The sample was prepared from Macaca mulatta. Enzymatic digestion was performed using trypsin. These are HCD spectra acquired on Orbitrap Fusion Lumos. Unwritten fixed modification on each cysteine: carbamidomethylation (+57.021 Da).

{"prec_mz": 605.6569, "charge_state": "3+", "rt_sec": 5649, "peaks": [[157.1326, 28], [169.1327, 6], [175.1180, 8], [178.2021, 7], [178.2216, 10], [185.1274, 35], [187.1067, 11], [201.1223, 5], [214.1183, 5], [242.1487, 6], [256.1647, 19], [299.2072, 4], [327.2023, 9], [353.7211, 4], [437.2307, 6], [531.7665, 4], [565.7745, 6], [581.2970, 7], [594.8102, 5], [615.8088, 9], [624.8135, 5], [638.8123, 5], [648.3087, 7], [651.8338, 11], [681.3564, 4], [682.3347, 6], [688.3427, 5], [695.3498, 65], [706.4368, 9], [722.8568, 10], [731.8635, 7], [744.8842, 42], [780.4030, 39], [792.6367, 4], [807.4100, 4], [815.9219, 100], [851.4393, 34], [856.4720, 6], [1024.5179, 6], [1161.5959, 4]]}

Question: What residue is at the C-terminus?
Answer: R, arginine.

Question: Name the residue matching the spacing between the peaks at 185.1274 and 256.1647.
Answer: The peaks are 71.0373 apart, matching alanine (A) with residue mass 71.0371.

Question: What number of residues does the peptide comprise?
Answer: Residues: 16.

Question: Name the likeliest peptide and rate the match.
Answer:
1. LAAAVSNFGYDLYRVR | 0.99

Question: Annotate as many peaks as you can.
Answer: [(157.1326, "a2"), (175.1180, "y1"), (185.1274, "b2"), (187.1067, "VS internal"), (214.1183, "AAA internal"), (242.1487, "AAV internal"), (256.1647, "b3"), (299.2072, "a4"), (327.2023, "b4"), (353.7211, "y5++"), (594.8102, "y9++"), (651.8338, "y10++"), (695.3498, "y11++"), (706.4368, "y5"), (744.8842, "y12++"), (780.4030, "y13++"), (807.4100, "y14-NH3++"), (815.9219, "y14++"), (851.4393, "y15++"), (1024.5179, "y8-NH3")]

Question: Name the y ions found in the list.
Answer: y1, y5, y9, y10, y11, y12, y13, y14 and y15.

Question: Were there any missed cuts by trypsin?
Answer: The chain stayed uncut after R14, which makes 1.

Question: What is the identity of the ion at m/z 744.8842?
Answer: m/z 744.8842 is due to y12++, that is, the last 12 residues (VSNFGYDLYRVR), charge 2+.

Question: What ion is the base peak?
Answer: The annotation at m/z 815.9219 is y14++, which stands for the last 14 residues (AAVSNFGYDLYRVR), charge 2+.